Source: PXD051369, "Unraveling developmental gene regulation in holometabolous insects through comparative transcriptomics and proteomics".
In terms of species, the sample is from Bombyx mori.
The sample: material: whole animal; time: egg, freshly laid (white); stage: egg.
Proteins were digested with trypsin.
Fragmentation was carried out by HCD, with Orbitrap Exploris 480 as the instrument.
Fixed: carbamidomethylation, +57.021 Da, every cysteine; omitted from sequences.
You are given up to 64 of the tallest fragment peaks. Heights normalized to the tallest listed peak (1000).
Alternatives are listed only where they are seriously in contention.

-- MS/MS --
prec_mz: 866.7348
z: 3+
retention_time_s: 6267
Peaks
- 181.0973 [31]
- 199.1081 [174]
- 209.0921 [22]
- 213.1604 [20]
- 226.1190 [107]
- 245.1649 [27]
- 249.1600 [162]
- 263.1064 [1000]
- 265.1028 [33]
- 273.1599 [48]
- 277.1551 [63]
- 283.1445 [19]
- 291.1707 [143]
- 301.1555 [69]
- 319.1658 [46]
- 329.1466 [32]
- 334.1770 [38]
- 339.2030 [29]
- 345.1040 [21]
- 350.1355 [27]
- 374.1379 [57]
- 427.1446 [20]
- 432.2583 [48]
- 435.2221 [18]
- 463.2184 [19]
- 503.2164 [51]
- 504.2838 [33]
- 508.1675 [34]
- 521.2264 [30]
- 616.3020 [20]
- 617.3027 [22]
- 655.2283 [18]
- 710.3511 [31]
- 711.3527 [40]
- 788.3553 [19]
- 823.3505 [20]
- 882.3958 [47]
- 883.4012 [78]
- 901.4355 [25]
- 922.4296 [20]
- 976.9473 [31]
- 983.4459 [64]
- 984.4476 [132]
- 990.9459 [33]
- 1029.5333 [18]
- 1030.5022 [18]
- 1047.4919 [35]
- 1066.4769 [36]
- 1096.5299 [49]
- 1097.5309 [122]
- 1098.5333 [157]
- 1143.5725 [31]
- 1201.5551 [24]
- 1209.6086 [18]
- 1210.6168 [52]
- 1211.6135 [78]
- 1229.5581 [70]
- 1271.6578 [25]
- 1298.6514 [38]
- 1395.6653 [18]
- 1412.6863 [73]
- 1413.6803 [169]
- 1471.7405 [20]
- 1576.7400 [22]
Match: IYGESEDAAEKPHYFGWLIEPM[Oxidation]
Chance of being right: 0.90
Chemical formula: C120H168N26O37S
Mass error: +1.6 ppm
Matched intensity: 40%
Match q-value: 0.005
Order not fixed by the main ion series: I1-Y2, S5-W17, I19-E20, P21-M22
What each peak is: 263.1064 = y2+; 277.1551 = b2+; 334.1770 = b3+; 463.2184 = b4+; 990.9459 = b17++; 1047.4919 = b18++; 199.1081 = y2-CH4SO+; 374.1379 = y3-H2O+; 249.1600 = a2+; 435.2221 = a4+; 350.1355 = internal-YGE; 788.3553 = internal-PHYFGW